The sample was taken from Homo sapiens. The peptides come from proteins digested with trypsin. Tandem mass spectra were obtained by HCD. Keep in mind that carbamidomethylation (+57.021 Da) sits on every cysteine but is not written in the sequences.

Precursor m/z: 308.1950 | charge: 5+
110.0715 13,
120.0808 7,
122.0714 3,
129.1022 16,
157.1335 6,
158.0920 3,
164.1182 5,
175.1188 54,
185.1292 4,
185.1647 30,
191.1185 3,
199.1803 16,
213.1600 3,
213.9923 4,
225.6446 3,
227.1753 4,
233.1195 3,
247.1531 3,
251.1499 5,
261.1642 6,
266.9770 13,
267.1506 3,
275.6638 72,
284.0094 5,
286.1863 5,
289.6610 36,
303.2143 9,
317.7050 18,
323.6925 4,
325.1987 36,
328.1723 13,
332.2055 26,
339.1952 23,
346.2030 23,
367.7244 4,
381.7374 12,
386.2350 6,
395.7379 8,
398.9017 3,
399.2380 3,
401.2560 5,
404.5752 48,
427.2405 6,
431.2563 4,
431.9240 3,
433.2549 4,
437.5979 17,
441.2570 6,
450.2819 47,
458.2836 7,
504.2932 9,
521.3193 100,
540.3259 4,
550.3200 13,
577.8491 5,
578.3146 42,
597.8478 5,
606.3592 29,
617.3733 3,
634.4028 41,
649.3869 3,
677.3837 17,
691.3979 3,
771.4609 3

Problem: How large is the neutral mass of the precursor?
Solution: 1535.939 Da, from (m/z − 1.00728) × 5.

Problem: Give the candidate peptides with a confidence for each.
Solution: ILVGNRLHLAFKR
Chance of being right: 0.99
Close rivals: none found

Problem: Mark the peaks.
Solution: 521.3193 y4, 175.1188 y1, 404.5752 y10³⁺, 450.2819 y3, 634.4028 y5, 185.1647 int. LV-CO, 606.3592 y10²⁺, 317.7050 y5²⁺, 437.5979 y11³⁺, 199.1803 a2, 110.0715 imm H, 328.1723 int. GNR, 303.2143 y2, 504.2932 y4-NH3, 120.0808 imm F, 441.2570 int. GNRL, 261.1642 y4²⁺, 427.2405 int. VGNR, 157.1335 int. LA-CO, 386.2350 y6²⁺, 251.1499 int. LH, 597.8478 y10-NH3²⁺, 286.1863 y2-NH3, 577.8491 y9²⁺, 185.1292 int. LA, 227.1753 b2, 433.2549 y3-NH3, 771.4609 y6, 158.0920 y1-NH3, 225.6446 y3²⁺, 213.1600 int. LV, 617.3733 y5-NH3

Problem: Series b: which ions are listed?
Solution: b2.

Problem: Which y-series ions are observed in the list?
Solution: y1, y2, y3, y4, y5, y6, y9, y10 and y11.

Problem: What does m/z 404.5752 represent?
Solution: That peak, m/z 404.5752, is y10³⁺: the last 10 residues (GNRLHLAFKR), charge 3+.

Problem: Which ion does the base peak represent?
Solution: That peak, m/z 521.3193, is y4: the last 4 residues (AFKR), charge 1+.